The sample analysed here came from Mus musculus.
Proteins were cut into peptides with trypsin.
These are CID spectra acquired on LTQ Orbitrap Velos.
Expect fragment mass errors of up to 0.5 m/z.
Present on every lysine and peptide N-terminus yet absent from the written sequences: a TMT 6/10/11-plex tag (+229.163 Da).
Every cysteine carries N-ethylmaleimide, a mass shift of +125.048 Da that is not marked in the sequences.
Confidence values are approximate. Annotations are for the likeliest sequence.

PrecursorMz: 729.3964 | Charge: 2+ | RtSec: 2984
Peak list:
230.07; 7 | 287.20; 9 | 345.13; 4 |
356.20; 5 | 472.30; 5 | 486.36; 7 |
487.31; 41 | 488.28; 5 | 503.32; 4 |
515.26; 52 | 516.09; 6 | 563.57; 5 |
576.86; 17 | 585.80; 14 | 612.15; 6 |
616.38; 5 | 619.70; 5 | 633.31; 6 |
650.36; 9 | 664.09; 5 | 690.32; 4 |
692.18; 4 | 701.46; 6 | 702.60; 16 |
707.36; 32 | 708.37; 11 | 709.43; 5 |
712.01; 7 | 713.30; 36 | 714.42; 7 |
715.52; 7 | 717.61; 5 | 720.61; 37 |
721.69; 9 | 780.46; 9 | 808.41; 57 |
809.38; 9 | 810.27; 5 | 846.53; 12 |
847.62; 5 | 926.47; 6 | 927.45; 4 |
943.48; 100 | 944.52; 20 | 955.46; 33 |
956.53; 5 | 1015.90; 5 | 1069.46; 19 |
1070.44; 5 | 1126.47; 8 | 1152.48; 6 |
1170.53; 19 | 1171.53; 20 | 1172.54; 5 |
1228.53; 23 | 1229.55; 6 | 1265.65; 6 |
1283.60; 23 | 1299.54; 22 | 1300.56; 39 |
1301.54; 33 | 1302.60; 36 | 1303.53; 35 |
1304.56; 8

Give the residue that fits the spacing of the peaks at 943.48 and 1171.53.
They sit 228.05 apart, and that matches cysteine (C) with N-ethylmaleimide (residue mass 228.06).

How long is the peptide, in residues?
A total of 10 residues.

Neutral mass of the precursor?
In daltons, 1456.778, from (m/z − 1.00728) × 2.

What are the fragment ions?
503.32: y4; 650.36: y5 +F; 846.53: y7 +PV; 943.48: y8 +P; 472.30: y8++; 1171.53: y9 +C; 287.20: b1 +G; 515.26: b2 +C; 612.15: b3 +P; 808.41: b5 +PV; 955.46: b6 +F; 1069.46: b7 +N; 1170.53: b8 +T; 1283.60: b9 +L; 633.31: y5-NH3; 926.47: y8-NH3; 1152.48: b8-H2O; 1265.65: b9-H2O; 487.31: a2; 780.46: a5; 720.61: precursor-H2O++; 516.09: b2 M+1; 809.38: b5 M+1; 847.62: y7 M+1; 944.52: y8 M+1; 956.53: b6 M+1; 1070.44: b7 M+1; 1172.54: y9 M+1

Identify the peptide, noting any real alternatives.
GCPPVFNTLR
Confidence: near certain
Also possible: none found

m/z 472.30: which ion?
m/z 472.30 corresponds to y8++, i.e. the last 8 residues (PPVFNTLR), charge 2+.

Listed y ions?
y4, y5, y7, y8 and y9.